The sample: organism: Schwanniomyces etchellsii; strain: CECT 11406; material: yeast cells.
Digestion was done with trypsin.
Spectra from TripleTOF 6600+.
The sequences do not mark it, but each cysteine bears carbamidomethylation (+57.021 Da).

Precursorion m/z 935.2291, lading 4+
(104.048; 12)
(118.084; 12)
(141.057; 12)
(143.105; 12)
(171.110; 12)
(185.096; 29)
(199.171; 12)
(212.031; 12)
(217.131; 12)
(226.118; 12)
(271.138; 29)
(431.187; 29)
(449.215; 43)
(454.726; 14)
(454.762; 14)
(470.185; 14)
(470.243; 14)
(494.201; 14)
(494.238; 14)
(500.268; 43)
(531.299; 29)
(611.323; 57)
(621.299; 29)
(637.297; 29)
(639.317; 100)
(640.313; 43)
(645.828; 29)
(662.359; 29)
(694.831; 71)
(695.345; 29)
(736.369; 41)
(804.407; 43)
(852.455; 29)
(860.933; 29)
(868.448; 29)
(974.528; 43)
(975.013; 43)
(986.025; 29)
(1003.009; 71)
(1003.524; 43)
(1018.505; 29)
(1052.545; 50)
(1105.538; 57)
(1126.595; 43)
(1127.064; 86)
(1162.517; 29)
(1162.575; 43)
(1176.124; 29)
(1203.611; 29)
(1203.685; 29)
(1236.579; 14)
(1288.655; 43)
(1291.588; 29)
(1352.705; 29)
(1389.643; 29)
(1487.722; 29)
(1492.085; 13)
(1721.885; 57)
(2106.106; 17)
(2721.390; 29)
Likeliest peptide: ERPGAGAPPGQSGPEVFVGNLPFSVSWQNLKDLMR
Conf.: very likely
Competing matches: -
Calculated mass: 3736.8784 Da
Cleavages seen: 15 of 34
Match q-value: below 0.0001
Observed mass: 3736.887 Da
Matched peaks: 226.12 = int. PGA; 271.14 = int. VGN; 494.24 = b5-NH3; 500.27 = y8-H2O^2; 611.32 = a7; 621.30 = b7-H2O; 639.32 = b7; 645.83 = y10^2; 662.36 = y5; 694.83 = b15^2; 736.37 = b8; 860.93 = y14^2; 974.53 = y16^2; 1003.01 = y17^2; 1018.51 = b11; 1052.55 = y18^2; 1105.54 = b12; 1162.58 = b13; 1203.61 = y9; 1288.66 = y22^2; 1487.72 = b16; 2721.39 = b27